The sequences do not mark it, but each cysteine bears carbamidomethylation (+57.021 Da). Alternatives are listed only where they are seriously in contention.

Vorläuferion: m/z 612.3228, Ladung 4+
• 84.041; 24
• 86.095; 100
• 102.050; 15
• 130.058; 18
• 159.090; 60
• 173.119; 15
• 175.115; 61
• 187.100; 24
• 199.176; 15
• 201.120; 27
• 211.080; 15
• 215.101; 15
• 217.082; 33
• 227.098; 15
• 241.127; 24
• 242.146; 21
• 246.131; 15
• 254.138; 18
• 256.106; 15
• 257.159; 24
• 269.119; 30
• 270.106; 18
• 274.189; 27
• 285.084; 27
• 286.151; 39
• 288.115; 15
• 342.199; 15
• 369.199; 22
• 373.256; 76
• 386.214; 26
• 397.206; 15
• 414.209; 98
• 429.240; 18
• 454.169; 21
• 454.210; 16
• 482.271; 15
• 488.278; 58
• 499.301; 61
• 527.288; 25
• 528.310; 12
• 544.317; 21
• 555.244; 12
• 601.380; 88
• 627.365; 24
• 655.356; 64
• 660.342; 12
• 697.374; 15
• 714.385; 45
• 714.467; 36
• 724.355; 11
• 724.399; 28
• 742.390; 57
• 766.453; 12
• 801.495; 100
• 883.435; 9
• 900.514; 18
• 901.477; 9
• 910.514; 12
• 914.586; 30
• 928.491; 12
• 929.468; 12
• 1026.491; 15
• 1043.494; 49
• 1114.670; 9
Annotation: y1 175.115, y2 274.189, y3 373.256, y4 488.278, y5 601.380, y6 714.467, y7 801.495, y8 914.586, y10 1114.670, b2 286.151, b3 414.209, b4 527.288, b5 655.356, b6 742.390, b7 928.491, b8 1043.494, y2-NH3 257.159, b2-NH3 269.119, b6-H2O 724.355, b8-NH3 1026.491, a3 386.214, a4 499.301, a5 627.365, a6 714.385, DV internal 215.101, DT internal 217.082, LLD internal 342.199, SLLD internal 429.240, imm(L/I) 86.095, imm(W) 159.090
ID: REQLQSWDTTSEALSLLDVVR
Est. probability: 0.99
Lower-ranked matches: nothing close
Chemical formula: C105H172N30O37
Calculated monoisotopic mass: 2445.2500 Da
Mass error: +5.0 ppm
Backbone bonds with an ion: 16 of 20
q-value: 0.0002
Neutral mass: 2445.262 Da

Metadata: Phosphoproteomic-style LC-MS/MS runs of what is probably Klebsiella pneumoniae, with peptides enriched by hydroxy acid-modified metal oxide chromatography (HAMMOC). Runs include enriched samples, a precipitate fraction and a magA-labelled sample set, each in duplicate. Proteolysis was carried out with trypsin.